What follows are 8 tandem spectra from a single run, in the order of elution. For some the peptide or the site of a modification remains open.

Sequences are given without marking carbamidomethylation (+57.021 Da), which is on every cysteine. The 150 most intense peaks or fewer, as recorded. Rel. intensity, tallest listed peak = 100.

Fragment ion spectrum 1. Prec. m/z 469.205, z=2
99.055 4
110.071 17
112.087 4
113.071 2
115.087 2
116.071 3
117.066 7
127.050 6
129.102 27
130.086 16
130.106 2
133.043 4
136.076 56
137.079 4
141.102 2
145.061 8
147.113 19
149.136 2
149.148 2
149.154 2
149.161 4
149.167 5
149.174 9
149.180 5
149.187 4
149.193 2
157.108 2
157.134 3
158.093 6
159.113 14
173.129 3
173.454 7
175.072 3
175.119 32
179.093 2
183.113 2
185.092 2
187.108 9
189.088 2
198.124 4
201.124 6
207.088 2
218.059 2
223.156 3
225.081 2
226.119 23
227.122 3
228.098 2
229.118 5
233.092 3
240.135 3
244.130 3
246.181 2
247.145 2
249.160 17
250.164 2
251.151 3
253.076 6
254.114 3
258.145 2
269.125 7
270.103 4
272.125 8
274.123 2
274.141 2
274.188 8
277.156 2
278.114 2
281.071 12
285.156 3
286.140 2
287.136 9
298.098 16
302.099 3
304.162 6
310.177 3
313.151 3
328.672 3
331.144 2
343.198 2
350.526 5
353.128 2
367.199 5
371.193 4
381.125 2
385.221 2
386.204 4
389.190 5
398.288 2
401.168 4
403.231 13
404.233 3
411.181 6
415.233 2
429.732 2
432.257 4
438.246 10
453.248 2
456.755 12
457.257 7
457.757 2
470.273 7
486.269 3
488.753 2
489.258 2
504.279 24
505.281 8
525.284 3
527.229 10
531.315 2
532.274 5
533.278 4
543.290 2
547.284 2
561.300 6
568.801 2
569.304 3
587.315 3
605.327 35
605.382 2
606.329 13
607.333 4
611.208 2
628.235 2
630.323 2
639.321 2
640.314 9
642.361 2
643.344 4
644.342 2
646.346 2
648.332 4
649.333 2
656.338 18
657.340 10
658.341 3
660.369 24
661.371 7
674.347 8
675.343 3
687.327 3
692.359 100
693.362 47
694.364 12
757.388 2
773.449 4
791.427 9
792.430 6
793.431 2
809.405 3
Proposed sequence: CHICGYK
Posterior probability: 99%
Fragment matches: 110.071 imm. H, 129.102 y1-H2O, 130.086 y1-NH3, 130.106 y1-H2O isotope, 133.043 a1, 136.076 imm. Y, 137.079 imm. Y isotope, 147.113 y1, 270.103 a2, 298.098 b2, 310.177 y2, 331.144 internal-ICG, 367.199 y3, 381.125 internal-CGY, 389.190 y6 2+, 411.181 b3, 527.229 y4, 628.235 b5, 640.314 y5
Further peaks fit a co-eluting peptide: GSVSTTVER [z=2] - 145.061 b2, 175.119 y1, 244.130 b3, 304.162 y2, 403.231 y3, 504.279 y4, 605.327 y5, 692.359 y6, 791.427 y7

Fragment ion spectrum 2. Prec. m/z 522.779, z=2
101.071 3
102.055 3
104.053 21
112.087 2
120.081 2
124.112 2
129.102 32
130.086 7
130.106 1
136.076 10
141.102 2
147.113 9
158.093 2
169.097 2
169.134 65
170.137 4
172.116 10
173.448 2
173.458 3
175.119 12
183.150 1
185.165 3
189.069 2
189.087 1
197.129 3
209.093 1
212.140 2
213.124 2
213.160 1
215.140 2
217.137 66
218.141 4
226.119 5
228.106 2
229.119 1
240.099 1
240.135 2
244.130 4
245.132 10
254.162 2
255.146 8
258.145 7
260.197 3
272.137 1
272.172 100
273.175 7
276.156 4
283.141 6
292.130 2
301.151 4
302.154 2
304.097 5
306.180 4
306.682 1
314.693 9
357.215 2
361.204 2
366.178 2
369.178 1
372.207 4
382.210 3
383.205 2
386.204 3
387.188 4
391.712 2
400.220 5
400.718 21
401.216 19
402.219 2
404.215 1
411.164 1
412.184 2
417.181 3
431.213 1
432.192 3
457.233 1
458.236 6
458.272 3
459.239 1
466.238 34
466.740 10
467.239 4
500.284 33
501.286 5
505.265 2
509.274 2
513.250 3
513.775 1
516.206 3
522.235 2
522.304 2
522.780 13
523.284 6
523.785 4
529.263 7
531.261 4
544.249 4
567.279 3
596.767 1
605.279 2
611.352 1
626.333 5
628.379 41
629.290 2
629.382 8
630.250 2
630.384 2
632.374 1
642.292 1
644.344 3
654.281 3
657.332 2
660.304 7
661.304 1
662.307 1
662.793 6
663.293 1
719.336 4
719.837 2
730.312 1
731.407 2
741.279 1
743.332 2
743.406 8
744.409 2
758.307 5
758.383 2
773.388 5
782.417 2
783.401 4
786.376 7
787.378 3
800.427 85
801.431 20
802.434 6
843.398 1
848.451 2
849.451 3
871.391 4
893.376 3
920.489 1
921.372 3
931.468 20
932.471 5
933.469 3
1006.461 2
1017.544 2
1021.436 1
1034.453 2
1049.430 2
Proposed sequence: LMGDKVEPR
Posterior probability: 99%
Fragment matches: 102.055 imm. E, 104.053 imm. M, 112.087 imm. R-NH3, 158.093 y1-NH3, 175.119 y1, 189.069 internal-MG, 217.137 a2, 218.141 a2 isotope, 229.119 internal-VE, 244.130 internal-DK, 245.132 b2, 254.162 y2-H2O, 255.146 y2-NH3, 272.172 y2, 273.175 y2 isotope, 301.151 internal-GDK, 304.097 internal-MGD, 306.180 y5-NH3 2+, 306.682 y5-NH3 2+ isotope, 314.693 y5 2+, 357.215 internal-KVE, 372.207 y6 2+, 383.205 y3-H2O, 391.712 y7-H2O 2+, 400.220 internal-GDKV, 400.718 y7 2+, 401.216 y7 2+ isotope, 417.181 b4, 432.192 internal-MGDK, 457.233 y8-H2O 2+, 466.238 y8 2+, 466.740 y8 2+ isotope, 467.239 y8 2+ 2nd isotope, 500.284 y4, 501.286 y4 isotope, 513.775 precursor-H2O 2+, 522.780 precursor 2+, 523.284 precursor 2+ isotope, 523.785 precursor 2+ 2nd isotope, 611.352 y5-NH3, 626.333 b6-H2O, 628.379 y5, 629.382 y5 isotope, 630.384 y5 2nd isotope, 644.344 b6, 743.406 y6, 744.409 y6 isotope, 773.388 b7, 782.417 y7-H2O, 783.401 y7-NH3, 800.427 y7, 801.431 y7 isotope, 802.434 y7 2nd isotope, 931.468 y8, 932.471 y8 isotope, 933.469 y8 2nd isotope

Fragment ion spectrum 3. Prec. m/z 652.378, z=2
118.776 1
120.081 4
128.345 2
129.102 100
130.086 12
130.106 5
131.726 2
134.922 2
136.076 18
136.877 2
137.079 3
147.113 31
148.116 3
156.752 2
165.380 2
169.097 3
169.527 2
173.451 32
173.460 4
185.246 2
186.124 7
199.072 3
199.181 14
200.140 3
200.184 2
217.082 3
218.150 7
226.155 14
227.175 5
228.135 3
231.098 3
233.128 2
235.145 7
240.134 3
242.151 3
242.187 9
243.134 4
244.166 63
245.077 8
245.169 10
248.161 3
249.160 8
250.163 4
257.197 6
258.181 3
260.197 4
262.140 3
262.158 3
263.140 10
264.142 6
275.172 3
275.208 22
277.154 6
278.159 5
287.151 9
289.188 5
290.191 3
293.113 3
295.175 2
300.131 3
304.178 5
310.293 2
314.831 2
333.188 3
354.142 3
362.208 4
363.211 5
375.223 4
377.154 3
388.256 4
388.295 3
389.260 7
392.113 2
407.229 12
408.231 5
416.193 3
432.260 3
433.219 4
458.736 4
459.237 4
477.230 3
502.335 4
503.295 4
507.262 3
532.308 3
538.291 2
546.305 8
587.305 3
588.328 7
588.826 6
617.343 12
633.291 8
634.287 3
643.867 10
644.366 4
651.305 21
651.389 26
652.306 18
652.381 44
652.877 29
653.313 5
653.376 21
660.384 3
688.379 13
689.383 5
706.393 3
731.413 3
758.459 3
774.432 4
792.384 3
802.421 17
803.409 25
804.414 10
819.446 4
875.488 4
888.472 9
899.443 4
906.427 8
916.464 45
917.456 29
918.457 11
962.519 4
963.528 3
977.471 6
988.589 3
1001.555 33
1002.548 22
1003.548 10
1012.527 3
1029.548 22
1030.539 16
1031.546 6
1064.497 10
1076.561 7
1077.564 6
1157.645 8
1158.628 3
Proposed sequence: FREIAANNLKK
Posterior probability: 99%
Fragment matches: 120.081 imm. F, 129.102 y1-H2O, 130.086 y1-NH3, 130.106 y1-H2O isotope, 147.113 y1, 148.116 y1 isotope, 257.197 y2-H2O, 258.181 y2-NH3, 275.208 y2, 287.151 b2-NH3, 300.131 internal-ANN, 304.178 b2, 388.295 y3, 416.193 b3-NH3, 433.219 b3, 458.736 b8 2+, 459.237 b8 2+ isotope, 502.335 y4, 546.305 b4, 617.343 b5, 643.867 precursor-NH3 2+, 644.366 precursor-NH3 2+ isotope, 652.381 precursor 2+, 652.877 precursor 2+ isotope, 653.376 precursor 2+ 2nd isotope, 660.384 a6, 688.379 b6, 689.383 b6 isotope, 758.459 y7, 774.432 a7, 802.421 b7, 888.472 a8, 899.443 b8-NH3, 916.464 b8, 1001.555 a9, 1012.527 b9-NH3, 1029.548 b9, 1157.645 b10

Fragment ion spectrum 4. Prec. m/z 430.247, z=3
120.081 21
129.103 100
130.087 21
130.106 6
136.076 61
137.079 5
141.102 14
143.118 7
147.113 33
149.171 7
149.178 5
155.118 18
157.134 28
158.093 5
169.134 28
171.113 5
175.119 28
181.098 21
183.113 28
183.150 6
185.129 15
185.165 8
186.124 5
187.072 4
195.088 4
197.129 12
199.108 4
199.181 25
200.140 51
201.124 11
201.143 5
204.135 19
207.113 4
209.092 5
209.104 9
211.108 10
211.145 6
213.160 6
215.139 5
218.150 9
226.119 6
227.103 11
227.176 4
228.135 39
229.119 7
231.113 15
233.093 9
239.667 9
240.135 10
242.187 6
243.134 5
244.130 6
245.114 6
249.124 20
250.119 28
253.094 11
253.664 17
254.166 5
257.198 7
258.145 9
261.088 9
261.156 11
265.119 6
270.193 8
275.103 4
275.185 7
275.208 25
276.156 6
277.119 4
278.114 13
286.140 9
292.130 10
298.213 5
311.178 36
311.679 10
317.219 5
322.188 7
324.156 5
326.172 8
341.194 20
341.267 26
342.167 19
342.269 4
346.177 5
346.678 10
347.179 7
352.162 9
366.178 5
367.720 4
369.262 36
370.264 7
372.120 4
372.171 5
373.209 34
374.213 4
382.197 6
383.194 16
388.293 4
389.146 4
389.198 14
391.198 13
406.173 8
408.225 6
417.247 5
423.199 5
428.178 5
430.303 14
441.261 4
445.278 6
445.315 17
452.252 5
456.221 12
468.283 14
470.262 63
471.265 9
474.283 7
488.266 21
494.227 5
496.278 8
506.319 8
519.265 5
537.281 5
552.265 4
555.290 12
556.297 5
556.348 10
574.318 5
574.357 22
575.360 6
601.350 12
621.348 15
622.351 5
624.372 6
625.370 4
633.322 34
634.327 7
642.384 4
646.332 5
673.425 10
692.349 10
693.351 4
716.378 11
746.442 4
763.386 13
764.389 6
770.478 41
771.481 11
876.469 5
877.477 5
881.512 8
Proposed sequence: INYQPVEGLKK
Posterior probability: 99%
Fragment matches: 129.103 y1-H2O, 130.087 y1-NH3, 130.106 y1-H2O isotope, 136.076 imm. Y, 137.079 imm. Y isotope, 147.113 y1, 200.140 a2, 201.143 a2 isotope, 211.108 b2-NH3, 228.135 b2, 257.198 y2-H2O, 275.208 y2, 286.140 internal-VEG, 326.172 internal-PVE, 383.194 internal-PVEG, 388.293 y3, 391.198 b3, 406.173 internal-NYQ, 441.261 y8-NH3 2+, 445.315 y4, 496.278 internal-PVEGL, 556.348 y5-H2O, 574.357 y5, 575.360 y5 isotope, 624.372 internal-PVEGLK, 625.370 internal-PVEGLK isotope, 673.425 y6, 770.478 y7, 771.481 y7 isotope, 881.512 y8-NH3
Further peaks fit a co-eluting peptide: RLVHDLVM[+15.9949]MR [z=3] - 175.119 y1, 270.193 b2, 369.262 b3, 506.319 b4, 552.265 y4, 621.348 b5

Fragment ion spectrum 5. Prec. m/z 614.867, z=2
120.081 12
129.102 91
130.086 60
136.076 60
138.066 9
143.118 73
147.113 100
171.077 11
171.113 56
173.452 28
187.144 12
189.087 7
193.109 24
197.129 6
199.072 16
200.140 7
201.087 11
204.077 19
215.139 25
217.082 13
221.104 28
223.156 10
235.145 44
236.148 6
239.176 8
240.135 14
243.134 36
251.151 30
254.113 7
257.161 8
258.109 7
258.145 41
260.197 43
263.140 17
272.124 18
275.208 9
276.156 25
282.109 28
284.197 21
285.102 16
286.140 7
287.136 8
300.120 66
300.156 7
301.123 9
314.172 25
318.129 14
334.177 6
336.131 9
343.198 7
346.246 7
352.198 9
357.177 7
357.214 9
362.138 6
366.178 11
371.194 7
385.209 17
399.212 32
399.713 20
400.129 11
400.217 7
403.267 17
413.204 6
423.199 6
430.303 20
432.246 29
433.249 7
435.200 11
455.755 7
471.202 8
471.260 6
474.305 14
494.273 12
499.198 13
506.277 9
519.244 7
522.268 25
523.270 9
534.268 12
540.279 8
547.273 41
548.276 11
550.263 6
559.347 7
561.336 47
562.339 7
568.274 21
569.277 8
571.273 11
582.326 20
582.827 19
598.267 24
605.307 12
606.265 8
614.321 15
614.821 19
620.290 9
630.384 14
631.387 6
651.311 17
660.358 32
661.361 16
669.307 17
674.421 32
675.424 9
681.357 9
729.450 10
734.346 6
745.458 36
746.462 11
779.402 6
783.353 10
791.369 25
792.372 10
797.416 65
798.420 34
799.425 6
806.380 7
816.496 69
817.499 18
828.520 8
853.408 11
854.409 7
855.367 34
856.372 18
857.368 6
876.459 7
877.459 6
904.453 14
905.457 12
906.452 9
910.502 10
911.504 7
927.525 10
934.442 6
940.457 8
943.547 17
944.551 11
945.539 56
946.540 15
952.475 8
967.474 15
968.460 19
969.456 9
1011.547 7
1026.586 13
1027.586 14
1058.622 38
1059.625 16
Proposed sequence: AVLEAAISAGAKK
Posterior probability: 99%
Fragment matches: 129.102 y1-H2O, 130.086 y1-NH3, 143.118 a2, 147.113 y1, 171.113 b2, 254.113 internal-EAA-H2O, 257.161 internal-GAK, 272.124 internal-EAA, 275.208 y2, 284.197 b3, 287.136 internal-SAGA, 314.172 internal-LEA, 343.198 internal-AAIS, 346.246 y3, 385.209 internal-LEAA, 403.267 y4, 474.305 y5, 561.336 y6, 562.339 y6 isotope, 674.421 y7, 675.424 y7 isotope, 745.458 y8, 746.462 y8 isotope, 816.496 y9, 817.499 y9 isotope, 927.525 y10-H2O, 945.539 y10, 946.540 y10 isotope, 1058.622 y11, 1059.625 y11 isotope
Further peaks fit a co-eluting peptide: HM[+15.9949]DVVAEGIIK [z=2] - 260.197 y2, 285.102 b2, 400.129 b3, 430.303 y4, 499.198 b4, 559.347 y5, 598.267 b5, 630.384 y6, 669.307 b6, 729.450 y7, 828.520 y8, 855.367 b8, 943.547 y9

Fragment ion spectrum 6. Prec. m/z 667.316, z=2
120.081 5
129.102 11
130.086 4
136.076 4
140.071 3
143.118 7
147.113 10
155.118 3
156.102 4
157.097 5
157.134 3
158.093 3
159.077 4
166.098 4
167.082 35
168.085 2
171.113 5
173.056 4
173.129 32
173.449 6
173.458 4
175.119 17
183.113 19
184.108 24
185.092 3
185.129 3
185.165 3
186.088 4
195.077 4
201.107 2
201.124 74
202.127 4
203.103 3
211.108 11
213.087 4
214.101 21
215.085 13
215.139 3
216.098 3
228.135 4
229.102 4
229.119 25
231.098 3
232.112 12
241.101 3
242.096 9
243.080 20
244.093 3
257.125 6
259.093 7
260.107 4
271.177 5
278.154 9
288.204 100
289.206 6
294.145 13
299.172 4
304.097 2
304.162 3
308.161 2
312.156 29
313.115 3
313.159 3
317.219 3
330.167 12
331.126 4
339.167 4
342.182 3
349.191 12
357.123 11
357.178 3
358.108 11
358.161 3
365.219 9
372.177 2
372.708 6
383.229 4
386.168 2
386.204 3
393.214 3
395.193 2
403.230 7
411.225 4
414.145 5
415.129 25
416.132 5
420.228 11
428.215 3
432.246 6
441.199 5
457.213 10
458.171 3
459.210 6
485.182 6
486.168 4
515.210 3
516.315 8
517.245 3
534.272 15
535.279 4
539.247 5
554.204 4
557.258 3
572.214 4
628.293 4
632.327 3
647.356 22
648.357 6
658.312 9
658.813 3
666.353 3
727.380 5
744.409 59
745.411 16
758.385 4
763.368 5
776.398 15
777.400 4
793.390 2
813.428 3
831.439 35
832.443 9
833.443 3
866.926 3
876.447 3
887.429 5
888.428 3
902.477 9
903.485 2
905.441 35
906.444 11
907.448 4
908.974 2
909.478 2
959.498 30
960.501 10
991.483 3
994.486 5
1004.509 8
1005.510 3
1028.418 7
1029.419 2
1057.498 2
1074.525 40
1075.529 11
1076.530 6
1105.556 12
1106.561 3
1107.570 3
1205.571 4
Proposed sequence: QMDGASPMLDLR
Posterior probability: 50%
Also possible: QMDGASPMIDLR (confidence 50%)
These differ only by I and L, which have the same mass.
Fragment matches, assuming the first: 157.097 internal-SP-CO, 158.093 y1-NH3, 159.077 internal-AS, 167.082 internal-SP-H2O, 168.085 internal-SP-H2O isotope, 173.056 internal-DG, 175.119 y1, 185.092 internal-SP, 201.107 internal-PM-CO, 201.124 internal-LD-CO, 202.127 internal-LD-CO isotope, 216.098 internal-GAS, 229.102 internal-PM, 229.119 internal-LD, 232.112 a2, 242.096 b2-H2O, 243.080 b2-NH3, 244.093 internal-DGA, 260.107 b2, 271.177 y2-NH3, 288.204 y2, 289.206 y2 isotope, 304.097 internal-MDG, 331.126 internal-DGAS, 342.182 internal-PML, 357.123 b3-H2O, 358.108 b3-NH3, 372.708 y6 2+, 386.204 y3-NH3, 403.230 y3, 414.145 b4-H2O, 415.129 b4-NH3, 416.132 b4-NH3 isotope, 457.213 internal-PMLD, 485.182 b5-H2O, 486.168 b5-NH3, 516.315 y4, 572.214 b6-H2O, 647.356 y5, 648.357 y5 isotope, 658.312 precursor-H2O 2+, 658.813 precursor-H2O 2+ isotope, 727.380 y6-NH3, 744.409 y6, 745.411 y6 isotope, 813.428 y7-H2O, 831.439 y7, 832.443 y7 isotope, 833.443 y7 2nd isotope, 902.477 y8, 903.485 y8 isotope, 959.498 y9, 960.501 y9 isotope, 1028.418 b10-H2O, 1029.419 b10-H2O isotope, 1057.498 y10-NH3, 1074.525 y10, 1075.529 y10 isotope, 1076.530 y10 2nd isotope, 1205.571 y11

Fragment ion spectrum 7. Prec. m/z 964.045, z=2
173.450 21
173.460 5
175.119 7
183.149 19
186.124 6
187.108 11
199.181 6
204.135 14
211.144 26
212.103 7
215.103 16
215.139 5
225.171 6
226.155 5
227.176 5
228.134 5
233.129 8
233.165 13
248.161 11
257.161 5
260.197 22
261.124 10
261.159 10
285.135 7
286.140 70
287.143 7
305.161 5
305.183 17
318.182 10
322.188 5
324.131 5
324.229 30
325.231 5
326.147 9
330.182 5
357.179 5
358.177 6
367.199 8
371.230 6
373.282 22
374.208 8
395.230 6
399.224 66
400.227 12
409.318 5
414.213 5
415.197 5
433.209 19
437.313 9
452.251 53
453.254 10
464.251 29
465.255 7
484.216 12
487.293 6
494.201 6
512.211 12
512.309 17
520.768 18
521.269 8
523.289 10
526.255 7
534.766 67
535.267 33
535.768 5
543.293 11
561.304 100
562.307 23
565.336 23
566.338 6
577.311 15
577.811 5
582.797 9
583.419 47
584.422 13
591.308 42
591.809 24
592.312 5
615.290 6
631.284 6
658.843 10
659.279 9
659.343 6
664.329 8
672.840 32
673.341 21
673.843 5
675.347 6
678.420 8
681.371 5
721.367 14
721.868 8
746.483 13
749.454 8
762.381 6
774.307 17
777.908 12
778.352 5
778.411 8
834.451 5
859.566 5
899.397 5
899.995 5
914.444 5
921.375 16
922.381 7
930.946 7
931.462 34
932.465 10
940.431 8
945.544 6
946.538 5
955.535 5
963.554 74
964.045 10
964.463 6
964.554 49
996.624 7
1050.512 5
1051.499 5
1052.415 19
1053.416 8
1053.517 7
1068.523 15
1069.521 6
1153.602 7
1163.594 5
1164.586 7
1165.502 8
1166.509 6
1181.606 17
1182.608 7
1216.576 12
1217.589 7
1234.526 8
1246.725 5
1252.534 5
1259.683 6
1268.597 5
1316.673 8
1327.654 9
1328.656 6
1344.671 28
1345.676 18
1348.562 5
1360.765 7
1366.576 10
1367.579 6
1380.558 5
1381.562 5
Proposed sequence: KPNNLNSYHLYPILLK
Posterior probability: 99%
Fragment matches: 226.155 b2, 260.197 y2, 322.188 b3-H2O, 324.229 internal-PIL, 325.231 internal-PIL isotope, 326.147 internal-PNN, 373.282 y3, 374.208 internal-LYP, 414.213 internal-YHL, 437.313 internal-PILL, 487.293 internal-LYPI, 526.255 b9-NH3 2+, 534.766 b9 2+, 535.267 b9 2+ isotope, 535.768 b9 2+ 2nd isotope, 582.797 b10-NH3 2+, 583.419 y5, 584.422 y5 isotope, 591.308 b10 2+, 591.809 b10 2+ isotope, 592.312 b10 2+ 2nd isotope, 664.329 b11-NH3 2+, 672.840 b11 2+, 673.341 b11 2+ isotope, 673.843 b11 2+ 2nd isotope, 681.371 b6, 721.367 b12 2+, 721.868 b12 2+ isotope, 746.483 y6, 777.908 b13 2+, 778.411 b13 2+ isotope, 834.451 b14 2+, 859.566 y7, 899.995 y15 2+, 914.444 b8-NH3, 931.462 b8, 932.465 b8 isotope, 955.535 precursor-NH3 2+, 964.045 precursor 2+, 996.624 y8, 1050.512 b9-H2O, 1051.499 b9-NH3, 1068.523 b9, 1069.521 b9 isotope, 1163.594 b10-H2O, 1164.586 b10-NH3, 1181.606 b10, 1182.608 b10 isotope, 1246.725 y10, 1316.673 a11, 1327.654 b11-NH3, 1328.656 b11-NH3 isotope, 1344.671 b11, 1345.676 b11 isotope, 1360.765 y11

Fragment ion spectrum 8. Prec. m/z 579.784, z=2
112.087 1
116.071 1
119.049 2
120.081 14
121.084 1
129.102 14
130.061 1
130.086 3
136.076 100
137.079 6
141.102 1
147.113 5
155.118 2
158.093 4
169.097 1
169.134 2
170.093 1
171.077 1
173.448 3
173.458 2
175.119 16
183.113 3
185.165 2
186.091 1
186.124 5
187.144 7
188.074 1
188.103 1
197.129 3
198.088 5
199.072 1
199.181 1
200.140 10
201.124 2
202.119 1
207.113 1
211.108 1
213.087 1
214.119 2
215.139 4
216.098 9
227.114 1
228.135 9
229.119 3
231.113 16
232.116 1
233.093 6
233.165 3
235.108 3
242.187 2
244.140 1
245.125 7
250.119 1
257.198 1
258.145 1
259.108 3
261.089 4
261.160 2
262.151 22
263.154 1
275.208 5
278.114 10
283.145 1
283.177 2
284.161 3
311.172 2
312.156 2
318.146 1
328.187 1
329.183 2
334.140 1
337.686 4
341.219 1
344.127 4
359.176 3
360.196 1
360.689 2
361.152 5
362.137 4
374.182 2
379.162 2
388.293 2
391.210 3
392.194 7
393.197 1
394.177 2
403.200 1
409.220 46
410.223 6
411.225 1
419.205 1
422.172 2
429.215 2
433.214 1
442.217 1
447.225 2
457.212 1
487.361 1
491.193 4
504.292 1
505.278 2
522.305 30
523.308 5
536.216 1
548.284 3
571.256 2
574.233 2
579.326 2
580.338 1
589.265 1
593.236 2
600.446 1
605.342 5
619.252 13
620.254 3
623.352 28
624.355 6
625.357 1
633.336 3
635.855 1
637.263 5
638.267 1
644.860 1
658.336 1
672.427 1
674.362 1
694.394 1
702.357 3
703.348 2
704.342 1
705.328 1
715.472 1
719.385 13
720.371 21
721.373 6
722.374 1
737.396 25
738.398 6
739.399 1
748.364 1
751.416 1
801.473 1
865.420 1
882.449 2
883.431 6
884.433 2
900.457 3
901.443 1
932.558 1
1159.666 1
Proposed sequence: [-17.0265]-QFYNTLFSR
Posterior probability: 99%
Fragment matches: 112.087 imm. R-NH3, 120.081 imm. F, 121.084 imm. F isotope, 136.076 imm. Y, 137.079 imm. Y isotope, 158.093 y1-NH3, 175.119 y1, 187.144 internal-TL-CO, 188.103 internal-NT-CO, 197.129 internal-TL-H2O, 198.088 internal-NT-H2O, 207.113 internal-FS-CO, 215.139 internal-TL, 216.098 internal-NT, 231.113 a2, 232.116 a2 isotope, 233.165 internal-LF-CO, 235.108 internal-FS, 244.140 y2-H2O, 245.125 y2-NH3, 250.119 internal-YN-CO, 259.108 b2, 261.160 internal-LF, 262.151 y2, 263.154 y2 isotope, 278.114 internal-YN, 311.172 internal-NTL-H2O, 329.183 internal-NTL, 360.196 y6-H2O 2+, 360.689 y6-NH3 2+, 361.152 internal-YNT-H2O, 379.162 internal-YNT, 391.210 y3-H2O, 392.194 y3-NH3, 393.197 y3-NH3 isotope, 394.177 a3, 409.220 y3, 410.223 y3 isotope, 411.225 y3 2nd isotope, 422.172 b3, 442.217 y7-NH3 2+, 504.292 y4-H2O, 505.278 y4-NH3, 522.305 y4, 523.308 y4 isotope, 536.216 b4, 605.342 y5-H2O, 619.252 b5-H2O, 620.254 b5-H2O isotope, 623.352 y5, 624.355 y5 isotope, 625.357 y5 2nd isotope, 637.263 b5, 638.267 b5 isotope, 719.385 y6-H2O, 720.371 y6-NH3, 721.373 y6-NH3 isotope, 722.374 y6-NH3 2nd isotope, 737.396 y6, 738.398 y6 isotope, 739.399 y6 2nd isotope, 882.449 y7-H2O, 883.431 y7-NH3, 884.433 y7-NH3 isotope, 900.457 y7
Further peaks fit a co-eluting peptide: NLMETILNVENSDKDIVIKK [z=4] - 147.113 y1, 228.135 b2, 275.208 y2, 359.176 b3, 388.293 y3, 487.361 y4, 589.265 b5, 600.446 y5, 715.472 y6, 1159.666 y10

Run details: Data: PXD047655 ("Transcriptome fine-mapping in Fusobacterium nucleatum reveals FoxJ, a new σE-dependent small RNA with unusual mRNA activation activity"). The sample was sourced from Fusobacterium nucleatum subsp. nucleatum ATCC 23726. The sample: strain: ATCC 23726; material: cells; genome: NZ_CP028109.1. Digestion enzyme: trypsin. Precursors were fragmented using HCD; instrument: Orbitrap Fusion.